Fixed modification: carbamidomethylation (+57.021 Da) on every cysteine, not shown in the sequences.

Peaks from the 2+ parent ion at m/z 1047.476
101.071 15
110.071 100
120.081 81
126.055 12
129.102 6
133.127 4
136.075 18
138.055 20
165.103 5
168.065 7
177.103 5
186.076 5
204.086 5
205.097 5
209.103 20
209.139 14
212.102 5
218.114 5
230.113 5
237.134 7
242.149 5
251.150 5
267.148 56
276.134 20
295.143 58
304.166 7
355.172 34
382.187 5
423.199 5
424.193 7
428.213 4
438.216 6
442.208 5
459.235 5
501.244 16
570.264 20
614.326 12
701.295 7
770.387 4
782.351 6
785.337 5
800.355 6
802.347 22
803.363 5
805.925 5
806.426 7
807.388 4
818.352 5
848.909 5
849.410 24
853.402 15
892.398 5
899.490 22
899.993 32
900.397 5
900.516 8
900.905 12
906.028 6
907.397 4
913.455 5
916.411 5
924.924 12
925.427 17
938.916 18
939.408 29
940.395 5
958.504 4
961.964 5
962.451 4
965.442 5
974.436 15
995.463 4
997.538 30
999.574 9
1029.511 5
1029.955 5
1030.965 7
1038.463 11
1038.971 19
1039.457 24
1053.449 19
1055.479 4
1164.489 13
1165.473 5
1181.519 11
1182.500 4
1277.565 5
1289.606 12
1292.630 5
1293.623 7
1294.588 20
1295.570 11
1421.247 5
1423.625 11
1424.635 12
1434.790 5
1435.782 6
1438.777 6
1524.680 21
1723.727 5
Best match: FFFQTELQNHTMSQHAQ 0.99
Modifications: none
Chemical formula: C93H132N26O28S
Cleavages seen: 14 of 16
From protein: Zinc finger protein 423 (ZNF423, Q2M1K9)
Order taken from the database: S13-Q14
Interpreted peaks: y2 = 218.11; y3 = 355.17; y6 = 701.30; y7 = 802.35; y8 = 939.41; y9 = 1053.45; y10 = 1181.52; y11 = 1294.59; y12 = 1423.63; y15++ = 900.40; b2 = 295.14; b3 = 442.21; b4 = 570.26; b6 = 800.36; b7 = 913.46; b12 = 1524.68; b15++ = 938.92; b16++ = 974.44; y7-NH3 = 785.34; y10-NH3 = 1164.49; y11-NH3 = 1277.57; y14-NH3++ = 818.35; b3-H2O = 424.19; b6-H2O = 782.35; b16-H2O++ = 965.44; a2 = 267.15; p-H2O++ = 1038.46; p-NH3++ = 1038.97; int HA = 209.10; int QT-H2O = 212.10; int QT = 230.11; int LQ = 242.15; int FQ = 276.13; int FFQ = 423.20; Q immonium = 101.07; H immonium = 110.07; F immonium = 120.08; y12 13C = 1424.64

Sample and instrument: Derived from Homo sapiens. Recorded for this sample: material: cultured cells; method: SILAC triplex (light, medium, heavy), Q Exactive HCD DDA; mixed cell types: embryonic stem cells, embryonic stem cell-derived MSC, bone marrow-derived MSC; extract: chromatin-bound protein fraction; fraction: 7. Fragmentation was carried out by HCD.